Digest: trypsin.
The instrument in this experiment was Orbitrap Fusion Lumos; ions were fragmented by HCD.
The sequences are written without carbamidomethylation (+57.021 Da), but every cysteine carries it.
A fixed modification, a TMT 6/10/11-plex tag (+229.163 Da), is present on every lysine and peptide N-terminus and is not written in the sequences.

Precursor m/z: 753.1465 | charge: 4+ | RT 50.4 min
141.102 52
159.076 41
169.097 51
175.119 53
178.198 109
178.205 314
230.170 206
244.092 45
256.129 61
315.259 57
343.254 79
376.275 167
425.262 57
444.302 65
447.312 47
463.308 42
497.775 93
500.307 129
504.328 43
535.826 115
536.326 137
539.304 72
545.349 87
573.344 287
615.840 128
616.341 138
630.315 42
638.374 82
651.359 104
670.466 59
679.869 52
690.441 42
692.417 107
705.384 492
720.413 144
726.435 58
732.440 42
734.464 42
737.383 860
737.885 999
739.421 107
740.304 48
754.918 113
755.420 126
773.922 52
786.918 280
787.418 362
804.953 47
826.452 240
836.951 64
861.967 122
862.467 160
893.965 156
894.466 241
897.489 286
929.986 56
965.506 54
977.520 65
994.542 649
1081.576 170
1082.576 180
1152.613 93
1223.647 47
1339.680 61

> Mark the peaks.
141.102 = internal-PA-CO | 159.076 = internal-AS | 169.097 = internal-PA | 175.119 = y1 | 230.170 = intact tag | 244.092 = internal-AGD | 256.129 = internal-ASP | 425.262 = y3 | 497.775 = y9^2+ | 500.307 = b5^2+ | 535.826 = b6^2+ | 536.326 = b6^2+ iso1 | 539.304 = y4 | 615.840 = b7^2+ | 616.341 = b7^2+ iso1 | 638.374 = y5 | 651.359 = b8^2+ | 670.466 = b2-CH4SO | 679.869 = b9^2+ | 734.464 = b2 | 737.383 = b10^2+ | 737.885 = b10^2+ iso1 | 739.421 = y6 | 786.918 = b11^2+ | 787.418 = b11^2+ iso1 | 826.452 = y7 | 893.965 = b13^2+ | 894.466 = b13^2+ iso1 | 897.489 = y8 | 977.520 = y9-NH3 | 994.542 = y9 | 1081.576 = y10 | 1082.576 = y10 iso1 | 1152.613 = y11 | 1223.647 = y12

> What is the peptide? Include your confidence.
M[Oxidation]KPPAACAGDVVDAASPASTVNHLR
Confidence: 99%

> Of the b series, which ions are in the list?
b2, b5, b6, b7, b8, b9, b10, b11 and b13.

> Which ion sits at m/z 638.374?
The annotation at m/z 638.374 is y5, which stands for the last 5 residues (VNHLR), charge 1+.

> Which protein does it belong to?
Thimet oligopeptidase (Thop1, Q8C1A5), residues 1 to 25.

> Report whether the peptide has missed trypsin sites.
Count: 0.